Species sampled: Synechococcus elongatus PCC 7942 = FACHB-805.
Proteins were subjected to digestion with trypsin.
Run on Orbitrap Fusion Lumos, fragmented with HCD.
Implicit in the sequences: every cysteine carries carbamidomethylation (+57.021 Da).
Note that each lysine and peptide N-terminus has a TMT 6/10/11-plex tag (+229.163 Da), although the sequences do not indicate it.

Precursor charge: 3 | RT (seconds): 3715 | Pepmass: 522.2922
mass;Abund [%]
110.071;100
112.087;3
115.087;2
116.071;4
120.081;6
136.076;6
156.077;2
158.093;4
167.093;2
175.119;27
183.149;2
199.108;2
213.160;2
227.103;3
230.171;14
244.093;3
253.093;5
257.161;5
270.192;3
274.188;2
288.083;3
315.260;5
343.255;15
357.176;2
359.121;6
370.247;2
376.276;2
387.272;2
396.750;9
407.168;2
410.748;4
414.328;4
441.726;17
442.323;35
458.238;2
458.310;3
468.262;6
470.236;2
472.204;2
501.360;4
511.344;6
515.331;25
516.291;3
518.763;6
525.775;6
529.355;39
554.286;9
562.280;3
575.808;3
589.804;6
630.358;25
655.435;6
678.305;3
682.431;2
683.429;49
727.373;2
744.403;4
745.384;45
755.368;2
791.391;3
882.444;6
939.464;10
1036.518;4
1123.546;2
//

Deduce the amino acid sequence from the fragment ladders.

With m/z 522.2922 and charge 3+, the precursor has a neutral mass of 1563.855 Da.

y series, C-terminal residue first, counted from water plus a proton (19.018):
y1 175.119: +156.101 = R
y2 274.188: +99.069 = V
y3 387.272: +113.084 = L/I
y4 458.310: +71.038 = A
y5 515.331: +57.021 = G
y6 630.358: +115.027 = D
y7 745.384: +115.026 = D
y8 882.444: +137.060 = H
y9 939.464: +57.020 = G
y10 1036.518: +97.054 = P
y11 1123.546: +87.028 = S
Last y ion to whole peptide (MH+): 441.32 = a mass that would fit L/I + V, after taking off the terminal +229.16

Start at 1.007 (a proton) and follow the b series from the N-terminus:
b1 343.255: +342.248 = L/I with the terminal +229.16
b2 442.323: +99.068 = V
b3 529.355: +87.032 = S
b5 683.429: +154.074 = a mass that would fit G + P

The peptide comes out as LVSPGHDDGALVR, calculated mass 1563.857 Da. Telling L from I takes more than these masses.

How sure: almost certain, 99%
Peaks accounted for:
110.071 imm. H
112.087 imm. R-NH3
158.093 y1-NH3
175.119 y1
213.160 int LV
230.171 cleaved tag
244.093 int DGA
253.093 int HD
257.161 y2-NH3
274.188 y2
288.083 int DDG
315.260 a1
343.255 b1
357.176 int DGAL
359.121 int DDGA
370.247 y3-NH3
387.272 y3
407.168 int PGHD
410.748 b6²⁺
414.328 a2
441.726 y8²⁺
442.323 b2
458.310 y4
468.262 b7²⁺
470.236 y9²⁺
501.360 a3
511.344 b3-H2O
515.331 y5
516.291 prec-H2O³⁺
518.763 y10²⁺
525.775 b8²⁺
529.355 b3
554.286 b9²⁺
562.280 y11²⁺
589.804 b10²⁺
630.358 y6
655.435 a5
683.429 b5
727.373 y7-H2O
745.384 y7
882.444 y8
939.464 y9
1036.518 y10
1123.546 y11